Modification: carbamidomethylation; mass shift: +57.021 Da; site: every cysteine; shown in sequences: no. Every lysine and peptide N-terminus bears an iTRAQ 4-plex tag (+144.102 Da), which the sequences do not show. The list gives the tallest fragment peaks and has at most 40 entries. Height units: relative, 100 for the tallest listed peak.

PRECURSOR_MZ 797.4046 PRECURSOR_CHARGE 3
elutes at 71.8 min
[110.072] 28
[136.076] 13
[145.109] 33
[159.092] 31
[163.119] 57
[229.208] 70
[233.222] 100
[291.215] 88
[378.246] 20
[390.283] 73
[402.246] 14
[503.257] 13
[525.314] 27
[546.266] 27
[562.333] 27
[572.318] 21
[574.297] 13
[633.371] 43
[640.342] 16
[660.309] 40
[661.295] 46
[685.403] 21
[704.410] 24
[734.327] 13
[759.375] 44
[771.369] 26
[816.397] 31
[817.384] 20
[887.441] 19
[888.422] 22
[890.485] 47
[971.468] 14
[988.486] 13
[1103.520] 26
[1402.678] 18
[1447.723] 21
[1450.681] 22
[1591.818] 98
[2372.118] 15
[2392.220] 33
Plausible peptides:
1) GGTADNVGATNIEGVWAAGDVK, very likely
Matched intensity: 42%
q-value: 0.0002
Observed mass: 2389.192 Da
Interpreted peaks:
ion	m/z
y1	291.215
y2	390.283
y4	562.333
y5	633.371
y6	704.410
y7	890.485
b5	546.266
b6	660.309
b7	759.375
b8	816.397
b9	887.441
b10	988.486
b10-NH3	971.468
imm(W)	159.092
intact tag	145.109

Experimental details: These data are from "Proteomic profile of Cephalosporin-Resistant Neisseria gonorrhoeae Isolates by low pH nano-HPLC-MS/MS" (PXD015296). Biological source: Neisseria gonorrhoeae. Sample details: material: cells; medium: GC agar; time: 20 h growth; extract: whole-cell lysate, tryptic peptides; itraq channels: reference strain ATCC 49226 (114) and three cephalosporin-resistant clinical isolates (115, 116, 117). Peptides were produced with trypsin as the protease. Instrument = Q Exactive.